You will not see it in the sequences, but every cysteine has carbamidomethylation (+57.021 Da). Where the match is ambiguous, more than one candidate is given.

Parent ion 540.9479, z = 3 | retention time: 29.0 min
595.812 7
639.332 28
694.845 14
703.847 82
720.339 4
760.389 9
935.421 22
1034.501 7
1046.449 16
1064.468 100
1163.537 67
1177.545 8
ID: TLESQETRAFDVPK (prob. 0.90)
Modifications: none
Formula: C70H113N19O25
Calculated mass: 1619.8155 Da
Backbone bonds with an ion: 4 of 13
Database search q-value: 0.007
Measured neutral mass: 1619.822 Da
Peak annotations: y10++ = 595.812, y11++ = 639.332, y12++ = 703.847, y13++ = 760.389, y12-H2O++ = 694.845

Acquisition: Species of origin: Arabidopsis thaliana. Sample details: strain: Col-0; time: 2.5 weeks growth; medium: soil, 16 hour photoperiod. The digesting enzyme was trypsin. Analysis was carried out on Q Exactive.